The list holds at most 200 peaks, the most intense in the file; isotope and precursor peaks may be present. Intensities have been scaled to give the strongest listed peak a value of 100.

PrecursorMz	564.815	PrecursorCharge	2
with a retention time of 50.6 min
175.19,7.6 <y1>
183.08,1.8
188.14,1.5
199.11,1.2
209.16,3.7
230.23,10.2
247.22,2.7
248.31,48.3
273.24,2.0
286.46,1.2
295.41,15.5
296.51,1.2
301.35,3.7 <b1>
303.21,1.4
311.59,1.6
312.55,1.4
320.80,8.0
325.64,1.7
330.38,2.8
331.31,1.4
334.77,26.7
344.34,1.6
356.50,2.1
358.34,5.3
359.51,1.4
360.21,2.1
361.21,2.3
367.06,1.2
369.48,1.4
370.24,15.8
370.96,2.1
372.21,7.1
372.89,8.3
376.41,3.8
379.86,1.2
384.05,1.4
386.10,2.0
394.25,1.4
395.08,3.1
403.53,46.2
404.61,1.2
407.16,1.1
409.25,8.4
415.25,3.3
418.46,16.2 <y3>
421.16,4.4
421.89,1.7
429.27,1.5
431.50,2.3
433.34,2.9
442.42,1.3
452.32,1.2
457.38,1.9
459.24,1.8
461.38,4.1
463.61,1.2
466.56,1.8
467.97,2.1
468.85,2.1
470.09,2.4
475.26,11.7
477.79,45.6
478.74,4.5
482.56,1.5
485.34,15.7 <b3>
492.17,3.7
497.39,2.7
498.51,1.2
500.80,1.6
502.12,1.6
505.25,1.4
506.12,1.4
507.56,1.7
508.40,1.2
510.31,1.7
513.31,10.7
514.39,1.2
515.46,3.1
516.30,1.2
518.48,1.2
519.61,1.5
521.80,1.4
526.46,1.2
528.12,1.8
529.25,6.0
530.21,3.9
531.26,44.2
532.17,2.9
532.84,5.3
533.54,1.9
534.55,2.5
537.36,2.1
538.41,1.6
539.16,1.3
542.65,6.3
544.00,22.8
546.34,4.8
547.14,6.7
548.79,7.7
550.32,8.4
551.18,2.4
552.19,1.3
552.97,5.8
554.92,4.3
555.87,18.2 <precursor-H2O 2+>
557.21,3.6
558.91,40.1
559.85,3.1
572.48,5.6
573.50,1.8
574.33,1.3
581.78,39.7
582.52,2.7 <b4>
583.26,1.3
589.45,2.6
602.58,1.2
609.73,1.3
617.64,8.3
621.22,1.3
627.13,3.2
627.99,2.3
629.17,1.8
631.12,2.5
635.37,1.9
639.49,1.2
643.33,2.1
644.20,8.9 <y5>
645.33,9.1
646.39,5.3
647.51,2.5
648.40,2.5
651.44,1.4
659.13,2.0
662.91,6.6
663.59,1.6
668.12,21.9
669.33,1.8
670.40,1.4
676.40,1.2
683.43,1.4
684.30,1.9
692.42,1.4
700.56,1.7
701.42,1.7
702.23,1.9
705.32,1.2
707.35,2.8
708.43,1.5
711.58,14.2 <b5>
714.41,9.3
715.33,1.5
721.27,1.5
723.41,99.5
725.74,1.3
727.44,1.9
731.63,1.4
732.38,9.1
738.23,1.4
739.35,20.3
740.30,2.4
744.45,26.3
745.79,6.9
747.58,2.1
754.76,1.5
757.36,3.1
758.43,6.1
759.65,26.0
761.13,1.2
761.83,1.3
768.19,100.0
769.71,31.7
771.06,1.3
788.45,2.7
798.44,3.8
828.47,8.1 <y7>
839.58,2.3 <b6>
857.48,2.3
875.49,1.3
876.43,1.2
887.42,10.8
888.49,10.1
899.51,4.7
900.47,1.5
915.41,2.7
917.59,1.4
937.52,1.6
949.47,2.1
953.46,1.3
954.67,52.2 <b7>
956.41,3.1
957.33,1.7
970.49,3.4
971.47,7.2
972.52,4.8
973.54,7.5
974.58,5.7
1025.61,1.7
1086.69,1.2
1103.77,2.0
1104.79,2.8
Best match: [+229.1629]-AALPEQDR
Estimated confidence: very likely
Next best: n/a
PTMs: a TMT 6/10/11-plex tag on the N-terminus
Formula: C45[13C]4H82N13[15N]O16
Calculated monoisotopic mass: 1127.6138 Da
Share of listed intensity explained: 11%
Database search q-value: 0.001
Source protein: Uncharacterized protein (PAPYR_1090, A0ABQ8UTI0)
Position in protein: 54-61
Protein's organism: Paratrimastix pyriformis
Measured neutral mass: 1127.615 Da

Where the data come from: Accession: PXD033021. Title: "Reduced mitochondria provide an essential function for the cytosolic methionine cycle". Sample source (organism): Paratrimastix pyriformis. Sample conditions: material: cells; tmt channels: differential centrifugation subcellular fractions (LOPIT). The protein sample was treated with trypsin for digestion. The instrument in this experiment was Orbitrap Fusion; ions were fragmented by CID. Low-resolution MS/MS; allow 0.5 m/z on fragment masses.